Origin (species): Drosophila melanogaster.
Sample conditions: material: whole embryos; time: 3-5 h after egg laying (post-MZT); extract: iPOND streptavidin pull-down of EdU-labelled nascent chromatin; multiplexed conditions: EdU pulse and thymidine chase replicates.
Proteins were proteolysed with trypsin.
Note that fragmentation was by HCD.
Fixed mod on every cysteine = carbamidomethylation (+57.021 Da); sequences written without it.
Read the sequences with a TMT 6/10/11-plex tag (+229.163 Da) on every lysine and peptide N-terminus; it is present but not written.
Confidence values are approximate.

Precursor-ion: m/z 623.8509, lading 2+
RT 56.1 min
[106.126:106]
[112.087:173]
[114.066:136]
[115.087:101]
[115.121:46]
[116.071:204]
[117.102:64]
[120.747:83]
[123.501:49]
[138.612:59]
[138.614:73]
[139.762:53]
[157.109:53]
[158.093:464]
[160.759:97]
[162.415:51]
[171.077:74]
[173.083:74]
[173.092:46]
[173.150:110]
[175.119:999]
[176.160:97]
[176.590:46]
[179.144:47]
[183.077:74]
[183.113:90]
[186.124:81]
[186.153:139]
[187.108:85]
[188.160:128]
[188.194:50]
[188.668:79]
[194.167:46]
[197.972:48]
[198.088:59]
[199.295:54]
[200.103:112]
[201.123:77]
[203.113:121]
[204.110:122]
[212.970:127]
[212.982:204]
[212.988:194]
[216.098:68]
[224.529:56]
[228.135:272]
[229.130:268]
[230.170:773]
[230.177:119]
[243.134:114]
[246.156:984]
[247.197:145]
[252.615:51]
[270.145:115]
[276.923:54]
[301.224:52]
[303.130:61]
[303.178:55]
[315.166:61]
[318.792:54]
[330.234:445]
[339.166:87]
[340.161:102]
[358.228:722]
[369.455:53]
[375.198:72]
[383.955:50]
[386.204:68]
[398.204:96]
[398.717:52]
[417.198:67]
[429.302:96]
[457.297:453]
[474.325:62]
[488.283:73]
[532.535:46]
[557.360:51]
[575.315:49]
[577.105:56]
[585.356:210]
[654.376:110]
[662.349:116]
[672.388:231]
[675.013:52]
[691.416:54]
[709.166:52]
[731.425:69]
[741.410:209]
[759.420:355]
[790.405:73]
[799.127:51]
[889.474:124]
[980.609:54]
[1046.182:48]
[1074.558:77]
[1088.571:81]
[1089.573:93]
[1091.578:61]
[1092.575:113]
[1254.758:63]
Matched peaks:
175.119,y1 +R
246.156,y2 +A
375.198,y3 +E
488.283,y4 +L
575.315,y5 +S
662.349,y6 +S
790.405,y7 +Q
889.474,y8 +V
358.228,b1 +Q
457.297,b2 +V
585.356,b3 +Q
672.388,b4 +S
759.420,b5 +S
157.109,y1-H2O
158.093,y1-NH3
229.130,y2-NH3
654.376,b4-H2O
741.410,b5-H2O
330.234,a1
429.302,a2
557.360,a3
731.425,a5
183.113,internal SL-H2O
198.088,internal QS-H2O
201.123,internal SL
216.098,internal QS
228.135,internal VQ
243.134,internal LE
303.130,internal QSS
315.166,internal VQS
417.198,internal SSLE
112.087,imm(R-NH3)
230.170,tag ion
Candidate sequences:
1) QVQSSLEAR: 99%
Modifications: only the fixed ones | Elemental formula: C49[13C]4H92N15[15N]O18 | Matched intensity: 60% | Cleavages seen: 8 of 8 | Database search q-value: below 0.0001 | Order taken from the database: none